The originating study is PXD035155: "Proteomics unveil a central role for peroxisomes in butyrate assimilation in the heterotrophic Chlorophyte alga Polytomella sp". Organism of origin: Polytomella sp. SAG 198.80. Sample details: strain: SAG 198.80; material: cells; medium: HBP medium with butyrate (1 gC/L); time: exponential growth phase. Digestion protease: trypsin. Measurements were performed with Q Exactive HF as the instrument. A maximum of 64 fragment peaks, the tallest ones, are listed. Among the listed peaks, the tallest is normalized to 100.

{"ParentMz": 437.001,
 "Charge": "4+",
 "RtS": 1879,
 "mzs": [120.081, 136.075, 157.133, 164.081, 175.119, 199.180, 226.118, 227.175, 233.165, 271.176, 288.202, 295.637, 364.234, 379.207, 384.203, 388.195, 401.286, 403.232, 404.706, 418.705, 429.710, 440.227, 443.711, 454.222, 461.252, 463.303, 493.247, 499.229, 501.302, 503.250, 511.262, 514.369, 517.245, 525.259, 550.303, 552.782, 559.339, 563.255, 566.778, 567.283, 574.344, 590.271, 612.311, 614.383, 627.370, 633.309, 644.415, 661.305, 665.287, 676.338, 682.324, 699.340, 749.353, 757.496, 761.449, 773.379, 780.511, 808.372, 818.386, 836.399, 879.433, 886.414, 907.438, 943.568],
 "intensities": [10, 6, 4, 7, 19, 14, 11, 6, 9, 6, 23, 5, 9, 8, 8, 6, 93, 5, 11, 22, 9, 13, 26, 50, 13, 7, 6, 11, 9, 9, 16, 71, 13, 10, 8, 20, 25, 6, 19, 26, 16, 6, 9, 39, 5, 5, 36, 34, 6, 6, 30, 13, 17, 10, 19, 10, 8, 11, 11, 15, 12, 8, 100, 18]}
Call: VFHDISHAPQVLLLR, firm, 99%
Modified residues: none
Elemental formula: C81H129N23O20
Monoisotopic mass: 1743.9784 Da
Matched intensity: 49%
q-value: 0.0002
Measured neutral mass: 1743.975 Da
Identified fragments: 120.081 -> imm(F), 175.119 -> y1, 199.180 -> int(LL-28), 226.118 -> int(PQ), 227.175 -> int(LL), 271.176 -> y2-17, 288.202 -> y2, 384.203 -> b3, 401.286 -> y3, 418.705 -> b7^2, 454.222 -> b8^2, 499.229 -> b4, 514.369 -> y4, 566.778 -> b10^2, 567.283 -> b10^2+i, 612.311 -> b5, 699.340 -> b6, 818.386 -> b7-18, 836.399 -> b7, 907.438 -> b8